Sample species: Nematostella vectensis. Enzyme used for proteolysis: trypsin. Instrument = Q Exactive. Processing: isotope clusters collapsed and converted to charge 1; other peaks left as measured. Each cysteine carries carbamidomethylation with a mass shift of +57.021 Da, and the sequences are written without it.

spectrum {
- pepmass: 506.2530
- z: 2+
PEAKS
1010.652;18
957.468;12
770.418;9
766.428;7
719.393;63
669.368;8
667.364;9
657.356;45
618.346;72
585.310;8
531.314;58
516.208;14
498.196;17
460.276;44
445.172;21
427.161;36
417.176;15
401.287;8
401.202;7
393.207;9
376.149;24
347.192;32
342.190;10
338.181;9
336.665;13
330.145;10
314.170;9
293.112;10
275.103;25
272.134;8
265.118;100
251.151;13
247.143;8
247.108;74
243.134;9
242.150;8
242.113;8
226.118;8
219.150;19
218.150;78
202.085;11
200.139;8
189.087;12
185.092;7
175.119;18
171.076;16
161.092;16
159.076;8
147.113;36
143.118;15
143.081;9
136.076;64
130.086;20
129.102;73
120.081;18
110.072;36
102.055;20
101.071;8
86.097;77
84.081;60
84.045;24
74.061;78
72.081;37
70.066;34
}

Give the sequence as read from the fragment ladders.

Since the precursor at m/z 506.2530 has charge 2+, its neutral mass is 1010.491 Da.

Starting from water plus a proton (19.018), the y series reads from the C-terminus:
y1 147.113: +128.095 = K
y2 218.150: +71.037 = A
y3 347.192: +129.042 = E
y4 460.276: +113.084 = L/I
y5 531.314: +71.038 = A
y6 618.346: +87.032 = S
y7 719.393: +101.047 = T
From the last y ion to the whole peptide (MH+): 292.11 = possibly E + Y (order not shown)

Reading, N- to C-terminus: (292.11 Da)TSALEAK (unresolved stretches are given as masses). Each L may be isoleucine.

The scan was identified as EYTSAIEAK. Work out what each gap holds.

EY accounts for the 292.11 gap (calc. 292.106).
Its calculated mass is 1010.492 Da, and the precursor gives 1010.491.

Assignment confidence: very high, 99%
Ion assignments: a_2 at 265.12, T immonium at 74.06, y_2 at 218.15, L/I immonium at 86.10, y_1-H2O at 129.10, y_6 at 618.35, Y immonium at 136.08, y_7 at 719.39, K-NH3 immonium at 84.08, y_5 at 531.31, y_4 at 460.28, y_1 at 147.11, y_3 at 347.19, b_2-H2O at 275.10, E-H2O immonium at 84.05, b_3-H2O at 376.15, a_1 at 102.06, y_1-NH3 at 130.09, TS-H2O internal at 171.08, TS-CO internal at 161.09, TS internal at 189.09, b_2 at 293.11, IE internal at 243.13, AIE internal at 314.17, y_2-H2O at 200.14, SA internal at 159.08, SAIE internal at 401.20